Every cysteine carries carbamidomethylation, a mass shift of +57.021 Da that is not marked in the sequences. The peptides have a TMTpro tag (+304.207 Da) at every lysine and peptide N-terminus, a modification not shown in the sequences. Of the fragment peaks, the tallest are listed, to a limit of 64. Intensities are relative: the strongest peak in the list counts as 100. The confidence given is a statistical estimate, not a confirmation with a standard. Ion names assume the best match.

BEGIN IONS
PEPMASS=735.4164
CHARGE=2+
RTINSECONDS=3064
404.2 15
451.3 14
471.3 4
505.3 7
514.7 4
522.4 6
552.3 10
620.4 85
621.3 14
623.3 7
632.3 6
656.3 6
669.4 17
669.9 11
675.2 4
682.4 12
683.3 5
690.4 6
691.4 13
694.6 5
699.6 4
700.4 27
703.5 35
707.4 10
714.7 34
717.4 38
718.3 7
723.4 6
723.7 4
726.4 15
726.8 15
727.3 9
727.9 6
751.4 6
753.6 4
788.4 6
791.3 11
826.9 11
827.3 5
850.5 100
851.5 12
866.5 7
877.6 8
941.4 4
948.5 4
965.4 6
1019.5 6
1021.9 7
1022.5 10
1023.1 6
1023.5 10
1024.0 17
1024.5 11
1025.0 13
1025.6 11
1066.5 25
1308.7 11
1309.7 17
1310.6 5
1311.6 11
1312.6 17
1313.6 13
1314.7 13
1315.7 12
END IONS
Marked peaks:
mz,ion
451.3,y1 +K
522.4,y2 +A
682.4,y3 +C
850.5,y5 +PA
965.4,y6 +D
1066.5,y7 +T
404.2,b1 +V
620.4,b3 +TD
717.4,b4 +P
788.4,b5 +A
1019.5,b7 +CA
726.4,p-H2O^2
621.3,b3+i
683.3,y3+i
718.3,b4+i
851.5,y5+i
Best match: VTDPACAK
How sure: secure
Mods: only the fixed ones; Elemental formula: C51[13C]14H110N12[15N]4O19S; Intensity explained: 43%; Cleavages seen: 7 of 7; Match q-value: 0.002; Taxon: Streptomyces formicae; Neutral mass: 1468.818 Da

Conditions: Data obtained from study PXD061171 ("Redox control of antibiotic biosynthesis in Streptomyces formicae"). The sample was taken from Streptomyces formicae. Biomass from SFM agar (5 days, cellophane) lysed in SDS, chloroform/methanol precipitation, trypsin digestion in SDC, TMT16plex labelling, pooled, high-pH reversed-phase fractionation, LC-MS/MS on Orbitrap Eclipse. Sample details: material: whole-cell biomass; medium: SFM agar; time: 5 days growth. Enzyme: trypsin. Instrument: Orbitrap Eclipse (fragmentation by CID). Fragment tolerance: 0.5 m/z.